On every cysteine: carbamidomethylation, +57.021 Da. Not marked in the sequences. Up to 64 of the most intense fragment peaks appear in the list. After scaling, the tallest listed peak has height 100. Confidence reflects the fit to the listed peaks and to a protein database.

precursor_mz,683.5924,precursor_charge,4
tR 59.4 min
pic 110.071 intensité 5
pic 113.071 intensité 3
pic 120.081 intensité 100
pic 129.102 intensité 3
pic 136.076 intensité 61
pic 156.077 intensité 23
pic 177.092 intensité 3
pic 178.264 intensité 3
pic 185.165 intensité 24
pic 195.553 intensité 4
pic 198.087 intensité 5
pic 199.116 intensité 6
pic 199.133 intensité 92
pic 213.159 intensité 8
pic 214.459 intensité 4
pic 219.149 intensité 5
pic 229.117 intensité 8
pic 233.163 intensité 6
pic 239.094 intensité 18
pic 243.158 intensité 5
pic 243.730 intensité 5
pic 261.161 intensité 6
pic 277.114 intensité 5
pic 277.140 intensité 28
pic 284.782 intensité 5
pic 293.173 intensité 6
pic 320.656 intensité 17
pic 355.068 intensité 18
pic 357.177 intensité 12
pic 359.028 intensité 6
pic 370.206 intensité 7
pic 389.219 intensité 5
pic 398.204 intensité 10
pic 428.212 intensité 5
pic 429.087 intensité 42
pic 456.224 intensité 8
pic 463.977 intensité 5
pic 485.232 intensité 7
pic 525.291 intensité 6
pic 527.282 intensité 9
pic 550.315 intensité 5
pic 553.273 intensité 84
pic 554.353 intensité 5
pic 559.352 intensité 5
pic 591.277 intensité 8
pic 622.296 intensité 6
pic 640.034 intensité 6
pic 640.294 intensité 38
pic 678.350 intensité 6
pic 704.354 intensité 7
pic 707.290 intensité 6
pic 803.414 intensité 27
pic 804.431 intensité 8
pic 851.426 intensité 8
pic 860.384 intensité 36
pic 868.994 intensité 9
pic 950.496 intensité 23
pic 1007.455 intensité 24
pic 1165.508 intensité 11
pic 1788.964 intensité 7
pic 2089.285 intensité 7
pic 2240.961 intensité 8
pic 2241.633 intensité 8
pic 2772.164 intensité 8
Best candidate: IVGAEVAYFVEFLQSAFGYSPSNVH
Certainty: 0.90
Modifications: none
Molecular formula: C129H183N29O37
Error: +2.8 ppm
Cleavages seen: 8 of 24
From protein: Pancreatic triacylglycerol lipase (PNLIP, P16233)
Position in protein: 140-164
Residues whose order the peaks leave open: I1-V2, G3-F9, V10-A16, G18-Y19, S22-V24
Marked peaks: imm H (110.071), imm F (120.081), imm Y (136.076), y1 (156.077), a2 (185.165), b2 (213.159), int EV (229.117), int FL-CO (233.163), int FL (261.161), y5++ (277.140), y6++ (320.656), int VGAE (357.177), int FLQ (389.219), int PSNV (398.204), y4 (456.224), y5 (553.273), y6-H2O (622.296), y8 (860.384), b9 (950.496), y9 (1007.455)

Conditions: Species: Homo sapiens. Peptides were fragmented with HCD.